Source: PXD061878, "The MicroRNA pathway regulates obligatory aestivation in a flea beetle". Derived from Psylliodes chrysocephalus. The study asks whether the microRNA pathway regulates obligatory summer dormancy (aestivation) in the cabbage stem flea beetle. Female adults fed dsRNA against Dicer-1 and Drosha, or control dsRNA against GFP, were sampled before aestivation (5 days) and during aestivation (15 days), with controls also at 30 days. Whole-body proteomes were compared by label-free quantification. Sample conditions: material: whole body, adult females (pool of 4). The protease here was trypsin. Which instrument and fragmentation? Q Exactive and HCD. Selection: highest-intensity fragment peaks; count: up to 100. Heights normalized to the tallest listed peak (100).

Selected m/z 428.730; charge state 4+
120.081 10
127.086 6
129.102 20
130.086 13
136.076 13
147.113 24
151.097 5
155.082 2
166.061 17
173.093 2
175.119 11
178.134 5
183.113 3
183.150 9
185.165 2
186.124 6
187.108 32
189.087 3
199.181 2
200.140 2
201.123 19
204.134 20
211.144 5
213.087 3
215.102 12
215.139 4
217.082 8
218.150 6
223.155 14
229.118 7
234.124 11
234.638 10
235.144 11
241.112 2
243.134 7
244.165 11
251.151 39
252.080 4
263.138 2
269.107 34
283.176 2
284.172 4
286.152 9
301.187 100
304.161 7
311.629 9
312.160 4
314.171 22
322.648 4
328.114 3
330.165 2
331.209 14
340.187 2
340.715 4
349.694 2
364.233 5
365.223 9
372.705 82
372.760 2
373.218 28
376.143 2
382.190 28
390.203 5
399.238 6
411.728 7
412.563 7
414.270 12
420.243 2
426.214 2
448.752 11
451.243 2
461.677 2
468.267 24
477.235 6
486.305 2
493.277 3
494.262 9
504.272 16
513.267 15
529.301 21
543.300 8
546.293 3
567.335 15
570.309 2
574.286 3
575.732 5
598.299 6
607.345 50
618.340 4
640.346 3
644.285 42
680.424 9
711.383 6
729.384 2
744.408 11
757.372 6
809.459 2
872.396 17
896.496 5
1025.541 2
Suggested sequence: DVVYPLESELVHGVR
Reliability: confident
Mods: none
Calculated mass: 1710.8941 Da
Explained intensity: 23%
Backbone bonds with an ion: 12 of 14
Taxon: Psylliodes chrysocephalus
Observed mass: 1710.891 Da
Annotation: immonium Y 136.076, y1 175.119, a2 187.108, b2 215.102, y4^2 234.638, y5^2 284.172, b3 314.171, internal LES 330.165, y3 331.209, internal PLE 340.187, y6^2 340.715, y11^3 412.563, y8^2 448.752, y4-17 451.243, y4 468.267, b4 477.235, y9-18^2 504.272, y9^2 513.267, a5 546.293, y5 567.335, b5 574.286, y11^2 618.340, y6 680.424, y7 809.459, y8 896.496, y9 1025.541